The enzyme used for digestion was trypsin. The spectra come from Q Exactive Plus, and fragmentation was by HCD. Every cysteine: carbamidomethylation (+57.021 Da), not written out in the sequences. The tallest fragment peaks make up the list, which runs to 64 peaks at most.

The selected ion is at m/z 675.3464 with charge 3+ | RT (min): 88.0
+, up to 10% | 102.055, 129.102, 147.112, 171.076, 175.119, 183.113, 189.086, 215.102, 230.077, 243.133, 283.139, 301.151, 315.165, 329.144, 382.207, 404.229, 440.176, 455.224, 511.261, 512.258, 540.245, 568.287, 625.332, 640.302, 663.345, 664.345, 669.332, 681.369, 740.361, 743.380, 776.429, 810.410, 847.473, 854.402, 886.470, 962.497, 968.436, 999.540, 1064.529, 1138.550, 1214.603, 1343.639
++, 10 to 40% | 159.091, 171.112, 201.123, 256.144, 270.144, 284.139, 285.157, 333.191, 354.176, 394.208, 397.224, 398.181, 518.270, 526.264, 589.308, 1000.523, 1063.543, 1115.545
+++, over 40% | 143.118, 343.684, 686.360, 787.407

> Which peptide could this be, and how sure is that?
- GINPWIEVDGGVTPANAWK, 99%

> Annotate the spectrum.
102.055 is imm(E), 129.102 is y(1)-H2O, 143.118 is a(2), 147.112 is y(1), 159.091 is imm(W), 171.112 is b(2), 183.113 is internal-VT-H2O, 201.123 is internal-VT, 215.102 is internal-VD, 230.077 is internal-DGG, 243.133 is internal-IE, 256.144 is internal-PW-CO, 270.144 is internal-TPA, 283.139 is internal-PAN, 284.139 is internal-PW, 285.157 is b(3), 315.165 is internal-GGVT, 329.144 is internal-VDGG, 333.191 is y(2), 343.684 is y(6)++, 354.176 is internal-PANA, 382.207 is b(4), 394.208 is y(7)++, 397.224 is internal-PWI, 398.181 is internal-NPW, 404.229 is y(3), 518.270 is y(4), 526.264 is internal-PWIE, 568.287 is b(5), 589.308 is y(5), 625.332 is internal-PWIEV, 664.345 is b(6)-NH3, 681.369 is b(6), 686.360 is y(6), 740.361 is internal-PWIEVD, 787.407 is y(7), 810.410 is b(7), 886.470 is y(8), 1000.523 is y(10), 1115.545 is y(11), 1138.550 is b(11), 1214.603 is y(12)

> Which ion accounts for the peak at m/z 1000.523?
The ion observed at m/z 1000.523 is y(10). It represents the last 10 residues (GGVTPANAWK), charge 1+.

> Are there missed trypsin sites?
There are none.